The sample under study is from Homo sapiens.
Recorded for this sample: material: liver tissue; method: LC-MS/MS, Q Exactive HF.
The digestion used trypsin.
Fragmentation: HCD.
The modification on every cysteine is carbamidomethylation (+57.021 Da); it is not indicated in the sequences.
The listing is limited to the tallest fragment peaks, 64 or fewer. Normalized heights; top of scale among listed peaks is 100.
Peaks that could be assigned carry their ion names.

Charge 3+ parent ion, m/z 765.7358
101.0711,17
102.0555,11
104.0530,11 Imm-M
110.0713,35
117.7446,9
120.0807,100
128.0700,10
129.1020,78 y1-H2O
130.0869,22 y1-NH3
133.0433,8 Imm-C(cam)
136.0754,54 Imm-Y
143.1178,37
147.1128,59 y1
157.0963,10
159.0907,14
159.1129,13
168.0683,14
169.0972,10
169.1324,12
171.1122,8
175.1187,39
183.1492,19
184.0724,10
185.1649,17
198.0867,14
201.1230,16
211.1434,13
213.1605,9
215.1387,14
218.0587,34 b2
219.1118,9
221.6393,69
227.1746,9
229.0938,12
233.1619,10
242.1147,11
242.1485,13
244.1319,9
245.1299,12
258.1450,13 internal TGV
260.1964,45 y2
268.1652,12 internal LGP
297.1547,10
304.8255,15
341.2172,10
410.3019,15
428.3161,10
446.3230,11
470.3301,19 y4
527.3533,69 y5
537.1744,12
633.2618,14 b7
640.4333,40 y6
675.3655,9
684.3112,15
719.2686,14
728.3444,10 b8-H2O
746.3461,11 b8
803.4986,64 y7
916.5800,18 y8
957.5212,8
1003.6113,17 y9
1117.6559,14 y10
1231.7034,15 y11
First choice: GCASTGVIMSVNNSLYLGPILK isolated at M+1
Reliability: probable, 90%
Other candidates: none
Mods: only the fixed ones
Elemental formula: C100H168N26O31S2
Theoretical neutral mass: 2293.1810 Da
Bond coverage: 13 of 21
Protein: Short-chain specific acyl-CoA dehydrogenase, mitochondrial (ACADS, P16219)
Protein's organism: Homo sapiens
Observed mass: 2294.186 Da (M+1 peak)